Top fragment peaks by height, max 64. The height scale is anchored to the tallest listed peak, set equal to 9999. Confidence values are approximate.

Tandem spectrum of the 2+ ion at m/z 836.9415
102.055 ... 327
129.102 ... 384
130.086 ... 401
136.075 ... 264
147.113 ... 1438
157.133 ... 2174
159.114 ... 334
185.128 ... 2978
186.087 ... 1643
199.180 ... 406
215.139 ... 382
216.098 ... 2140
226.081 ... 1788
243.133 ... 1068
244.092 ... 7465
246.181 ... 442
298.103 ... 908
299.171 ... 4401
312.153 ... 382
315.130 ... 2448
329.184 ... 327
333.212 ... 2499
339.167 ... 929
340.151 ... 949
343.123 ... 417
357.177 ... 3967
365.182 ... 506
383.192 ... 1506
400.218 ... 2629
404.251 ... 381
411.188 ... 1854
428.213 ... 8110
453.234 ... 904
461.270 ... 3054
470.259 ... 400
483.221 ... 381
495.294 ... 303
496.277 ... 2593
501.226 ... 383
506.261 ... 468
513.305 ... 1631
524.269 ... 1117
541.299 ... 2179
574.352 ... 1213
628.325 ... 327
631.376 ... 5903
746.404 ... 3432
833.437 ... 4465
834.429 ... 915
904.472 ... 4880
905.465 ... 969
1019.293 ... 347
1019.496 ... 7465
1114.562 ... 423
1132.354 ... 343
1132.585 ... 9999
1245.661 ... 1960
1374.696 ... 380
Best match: LANEILDASN(deam)GLGASVK
Assignment confidence: 99%
Modified residues: deamidation on N10
Chemical formula: C71H121N19O27
Monoisotopic mass: 1671.8679 Da
Precursor error: +0.3 ppm
Share of listed intensity explained: 88%
Stretches of unproven order: L1-A2
Peak annotations:
imm(E) 102.055
y1-H2O+ 129.102
y1-NH3+ 130.086
y1+ 147.113
a2+ 157.133
b2+ 185.128
int(AN) 186.087
int(EI-CO) 215.139
int(GAS) 216.098
int(NE-H2O) 226.081
int(EI) 243.133
int(NE) 244.092
y2+ 246.181
b3+ 299.171
int(ANE) 315.130
int(LGAS) 329.184
y3+ 333.212
int(NEI-H2O) 339.167
int(NEI) 357.177
a4+ 400.218
y4+ 404.251
b4-NH3+ 411.188
b4+ 428.213
y5+ 461.270
int(NEIL) 470.259
a5+ 513.305
b5-NH3+ 524.269
b5+ 541.299
y6+ 574.352
y7+ 631.376
y8+ 746.404
y9+ 833.437
y10+ 904.472
y11+ 1019.496
y12-H2O+ 1114.562
y12+ 1132.585
y13+ 1245.661
y14+ 1374.696

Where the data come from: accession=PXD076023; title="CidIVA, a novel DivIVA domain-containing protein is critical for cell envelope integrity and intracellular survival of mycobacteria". The peptides result from digestion with trypsin. Fragmentation: HCD; instrument: orbitrap.